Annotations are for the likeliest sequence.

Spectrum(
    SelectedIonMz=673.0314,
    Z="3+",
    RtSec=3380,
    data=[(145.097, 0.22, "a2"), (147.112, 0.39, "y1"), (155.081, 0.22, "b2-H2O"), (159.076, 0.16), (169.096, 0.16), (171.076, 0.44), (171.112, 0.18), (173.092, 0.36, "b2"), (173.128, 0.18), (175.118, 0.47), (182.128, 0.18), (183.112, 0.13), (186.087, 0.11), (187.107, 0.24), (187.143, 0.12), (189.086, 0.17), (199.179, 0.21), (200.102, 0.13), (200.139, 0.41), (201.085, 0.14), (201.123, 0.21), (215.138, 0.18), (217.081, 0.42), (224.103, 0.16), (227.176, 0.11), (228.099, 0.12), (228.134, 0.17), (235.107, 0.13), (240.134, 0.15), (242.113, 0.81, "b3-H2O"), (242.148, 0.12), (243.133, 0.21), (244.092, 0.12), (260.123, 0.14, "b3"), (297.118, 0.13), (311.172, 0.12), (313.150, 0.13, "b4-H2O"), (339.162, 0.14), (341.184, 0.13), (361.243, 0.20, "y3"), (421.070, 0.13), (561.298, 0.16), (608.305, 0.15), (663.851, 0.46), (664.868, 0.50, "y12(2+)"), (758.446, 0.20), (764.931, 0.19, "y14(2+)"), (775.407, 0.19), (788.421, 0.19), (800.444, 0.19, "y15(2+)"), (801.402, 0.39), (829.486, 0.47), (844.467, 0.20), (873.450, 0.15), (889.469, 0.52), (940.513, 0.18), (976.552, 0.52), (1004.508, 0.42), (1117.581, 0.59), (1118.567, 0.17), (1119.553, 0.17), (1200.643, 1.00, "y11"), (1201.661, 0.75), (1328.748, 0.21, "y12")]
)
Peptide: ATSASATVKPLSQGELDTLK - good, 90%
Molecular formula: C86H149N23O32 | Precursor error: -0.8 ppm | Matched intensity: 28% | Bond coverage: 8 of 19 | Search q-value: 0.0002 | Protein match: Uncharacterized protein (PANT1444_LOCUS20065, A0A7S0I3B8) | Taxon: Phaeocystis antarctica

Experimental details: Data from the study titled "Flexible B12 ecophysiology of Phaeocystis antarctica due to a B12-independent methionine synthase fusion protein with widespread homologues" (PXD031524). Organism of origin: Phaeocystis antarctica. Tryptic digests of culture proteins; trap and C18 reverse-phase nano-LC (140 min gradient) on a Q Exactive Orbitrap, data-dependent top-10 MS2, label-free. The protease used was trypsin. MS used: Q Exactive.